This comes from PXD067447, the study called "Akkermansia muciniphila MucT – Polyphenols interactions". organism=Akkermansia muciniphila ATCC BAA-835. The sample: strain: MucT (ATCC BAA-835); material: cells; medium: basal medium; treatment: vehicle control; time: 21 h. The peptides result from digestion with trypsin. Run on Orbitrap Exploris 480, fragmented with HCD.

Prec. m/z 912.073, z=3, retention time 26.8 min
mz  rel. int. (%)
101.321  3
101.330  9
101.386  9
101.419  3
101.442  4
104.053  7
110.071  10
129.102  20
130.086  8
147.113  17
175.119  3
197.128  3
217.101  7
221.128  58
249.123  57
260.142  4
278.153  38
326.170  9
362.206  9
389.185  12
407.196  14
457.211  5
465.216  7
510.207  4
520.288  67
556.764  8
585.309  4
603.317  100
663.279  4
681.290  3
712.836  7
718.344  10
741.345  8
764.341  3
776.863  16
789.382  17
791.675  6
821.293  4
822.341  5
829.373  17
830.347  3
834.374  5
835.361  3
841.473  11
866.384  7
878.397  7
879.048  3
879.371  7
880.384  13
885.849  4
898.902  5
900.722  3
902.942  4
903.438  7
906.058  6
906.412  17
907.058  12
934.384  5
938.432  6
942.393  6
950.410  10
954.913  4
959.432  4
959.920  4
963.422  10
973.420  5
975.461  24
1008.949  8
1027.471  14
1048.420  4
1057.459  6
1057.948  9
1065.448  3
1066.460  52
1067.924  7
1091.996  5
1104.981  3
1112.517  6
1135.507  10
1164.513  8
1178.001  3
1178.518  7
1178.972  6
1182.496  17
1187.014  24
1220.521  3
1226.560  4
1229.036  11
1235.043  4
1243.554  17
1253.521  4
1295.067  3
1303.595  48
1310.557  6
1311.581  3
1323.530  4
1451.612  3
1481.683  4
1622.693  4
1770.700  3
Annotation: imm. M (104.053) | imm. H (110.071) | y1-H2O (129.102) | y1-NH3 (130.086) | y1 (147.113) | int(PV) (197.128) | int(IC) (217.101) | a2 (221.128) | b2 (249.123) | y2-H2O (260.142) | y2 (278.153) | int(PVE) (326.170) | b3 (362.206) | y3-H2O (389.185) | y3 (407.196) | int(PVEM) (457.211) | b4 (465.216) | int(HWAD) (510.207) | y9^2+ (556.764) | y5-H2O (585.309) | y5 (603.317) | b6-H2O (663.279) | b6 (681.290) | y12^2+ (712.836) | y6 (718.344) | y13^2+ (741.345) | y14^2+ (776.863) | y7 (789.382) | y21^3+ (791.675) | y22^3+ (829.373) | y15^2+ (834.374) | y23^3+ (878.397) | b16^2+ (880.384) | y16^2+ (898.902) | b8 (938.432) | y17-NH3^2+ (954.913) | y17^2+ (963.422) | b17^2+ (973.420) | y8 (975.461) | b18^2+ (1008.949) | y18^2+ (1027.471) | b19-H2O^2+ (1057.459) | b19-NH3^2+ (1057.948) | b19^2+ (1066.460) | y19^2+ (1091.996) | y9 (1112.517) | y20^2+ (1135.507) | b21^2+ (1164.513) | y21-H2O^2+ (1178.001) | b10 (1182.496) | y21^2+ (1187.014) | b22-NH3^2+ (1220.521) | y10 (1226.560) | b22^2+ (1229.036) | y22-NH3^2+ (1235.043) | y22^2+ (1243.554) | b11 (1253.521) | b12 (1310.557) | y13 (1481.683) | b15 (1622.693)
Peptide call: TFICSEKEEDAGPTNHWADPVEMK [99%]
Chemical formula: C118H176N30O41S2; Bonds covered: 21 of 23; From protein: Phosphoenolpyruvate carboxykinase [GTP] (pckG, B2URF0); Neutral mass: 2733.197 Da; Order not shown by the fragments: P13-T14, P20-V21